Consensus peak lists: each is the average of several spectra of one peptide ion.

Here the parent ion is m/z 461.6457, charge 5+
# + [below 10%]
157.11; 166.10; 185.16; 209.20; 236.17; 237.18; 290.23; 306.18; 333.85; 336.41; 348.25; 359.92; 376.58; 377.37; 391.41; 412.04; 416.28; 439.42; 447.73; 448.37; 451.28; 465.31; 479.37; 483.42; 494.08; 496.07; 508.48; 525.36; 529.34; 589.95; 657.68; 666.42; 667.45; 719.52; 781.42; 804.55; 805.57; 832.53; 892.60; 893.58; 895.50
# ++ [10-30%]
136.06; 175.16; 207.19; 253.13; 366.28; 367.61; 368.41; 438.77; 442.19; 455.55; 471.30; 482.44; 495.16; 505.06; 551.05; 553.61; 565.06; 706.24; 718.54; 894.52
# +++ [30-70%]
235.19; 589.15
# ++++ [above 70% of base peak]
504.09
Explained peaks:
* 504.09 = y9(2+)
* 589.15 = y11(2+)
* 175.16 = y1
* 366.28 = b3
* 455.55 = y8(2+)
* 553.61 = y10(2+)
* 482.44 = y4
* 894.52 = b7
* 565.06 = b9(2+)
* 136.06 = immonium Y
* 706.24 = y13(2+)
* 471.30 = y13(3+)
* 718.54 = y6-NH3
* 412.04 = y7(2+)
* 447.73 = b7(2+)
* 892.60 = y8-NH3
* 657.68 = y12(2+)
* 895.50 = b7 iso1
* 805.57 = y7-NH3
* 804.55 = y7-H2O
* 157.11 = y1-H2O
* 348.25 = b3-H2O
* 483.42 = y4 iso1
* 479.37 = b4
* 719.52 = y6-NH3 iso1
* 893.58 = y8-NH3 iso1
Call: LDHIYHDPHAVPSSPRPPLR (prob. 99%)
Calculated mass: 2303.1923 Da
Matched intensity: 52%
Bonds covered: 11 of 19
Order not fixed by the main ion series: L1-H3, Y5-D7, S14-R16, P17-L19

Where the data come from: The sample was taken from Zea mays. The fragmentation method was HCD. Low-resolution MS/MS; allow 0.5 m/z on fragment masses.